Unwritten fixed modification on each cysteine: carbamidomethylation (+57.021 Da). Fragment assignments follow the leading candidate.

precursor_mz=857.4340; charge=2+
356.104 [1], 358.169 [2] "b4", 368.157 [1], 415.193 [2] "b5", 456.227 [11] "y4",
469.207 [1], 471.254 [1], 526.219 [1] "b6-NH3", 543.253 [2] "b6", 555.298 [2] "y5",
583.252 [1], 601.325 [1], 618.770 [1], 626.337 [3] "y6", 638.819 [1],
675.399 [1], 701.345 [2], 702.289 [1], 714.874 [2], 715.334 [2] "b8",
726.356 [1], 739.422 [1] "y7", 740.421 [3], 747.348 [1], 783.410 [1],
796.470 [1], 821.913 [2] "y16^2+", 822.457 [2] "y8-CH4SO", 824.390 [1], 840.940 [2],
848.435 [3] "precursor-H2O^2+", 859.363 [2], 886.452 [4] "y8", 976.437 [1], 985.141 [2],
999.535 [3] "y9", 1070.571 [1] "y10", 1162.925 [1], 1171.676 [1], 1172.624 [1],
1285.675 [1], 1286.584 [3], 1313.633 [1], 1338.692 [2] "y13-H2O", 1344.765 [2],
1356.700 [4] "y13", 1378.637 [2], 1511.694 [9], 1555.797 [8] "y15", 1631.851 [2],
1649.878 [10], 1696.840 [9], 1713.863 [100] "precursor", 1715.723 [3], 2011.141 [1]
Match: ASQAGQTALM[+15.9949]LAVSHGR, 0.99
Modifications: oxidation on M10
Calculated mass: 1712.8628 Da
Precursor mass error: -5.5 ppm
Bonds covered: 12 of 16
Residues the ladder does not order: Q3-A4, S14-R17

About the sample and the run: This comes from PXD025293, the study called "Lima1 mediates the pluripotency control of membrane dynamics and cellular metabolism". Material from Mus musculus was analysed. Sample details: treatment: proximity-dependent biotinylation of Lima1 interactors; extract: anti-biotin antibody enrichment of biotinylated peptides. Cleaved with trypsin. Instrument for these spectra: timsTOF Pro. Processing: isotope clusters collapsed and converted to charge 1; other peaks left as measured.